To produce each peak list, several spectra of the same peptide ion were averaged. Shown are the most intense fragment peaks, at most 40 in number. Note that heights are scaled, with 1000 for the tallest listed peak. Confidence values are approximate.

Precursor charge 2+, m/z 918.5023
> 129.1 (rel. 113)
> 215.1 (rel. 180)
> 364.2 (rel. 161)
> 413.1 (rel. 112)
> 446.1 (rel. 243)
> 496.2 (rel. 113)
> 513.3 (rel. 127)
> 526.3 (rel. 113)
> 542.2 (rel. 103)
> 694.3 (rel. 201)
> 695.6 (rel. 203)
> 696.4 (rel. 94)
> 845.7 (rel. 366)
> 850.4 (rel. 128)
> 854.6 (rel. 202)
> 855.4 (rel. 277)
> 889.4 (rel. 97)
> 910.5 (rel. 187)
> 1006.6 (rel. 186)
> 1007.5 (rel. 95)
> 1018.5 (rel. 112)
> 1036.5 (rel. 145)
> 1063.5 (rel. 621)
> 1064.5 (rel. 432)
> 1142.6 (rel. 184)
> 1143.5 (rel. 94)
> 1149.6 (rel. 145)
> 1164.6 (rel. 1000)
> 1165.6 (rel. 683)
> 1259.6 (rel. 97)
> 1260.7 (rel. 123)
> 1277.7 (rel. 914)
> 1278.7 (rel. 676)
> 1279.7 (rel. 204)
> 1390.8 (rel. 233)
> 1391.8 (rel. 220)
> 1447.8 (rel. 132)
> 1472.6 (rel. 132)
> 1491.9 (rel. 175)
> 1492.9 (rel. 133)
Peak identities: 526.3: y4, 694.3: y6, 850.4: y7, 1006.6: y9, 1063.5: y10, 1164.6: y11, 1277.7: y12, 1390.8: y13, 696.4: y13^2, 1491.9: y14, 446.1: b5, 1142.6: b12, 1447.8: b15, 845.7: b17^2, 129.1: y1-H2O, 1260.7: y12-NH3, 542.2: b6-NH3, 910.5: precursor-NH3^2, 1007.5: y9 M+1, 1064.5: y10 M+1, 1143.5: b12 M+1, 1165.6: y11 M+1, 1278.7: y12 M+1, 1391.8: y13 M+1, 1492.9: y14 M+1
Peptide call: SEGATILTGGVRPAHLEK - very strong, 99%
Molecular formula: C79H134N24O26
Backbone bonds with an ion: 11 of 17
Source protein: Aminoaldehyde dehydrogenase 1b (AMADH1B, G5DDC2)

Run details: The sample was sourced from Zea mays. Fragmentation was carried out by HCD. The fragment scans are low resolution (about ±0.5 m/z).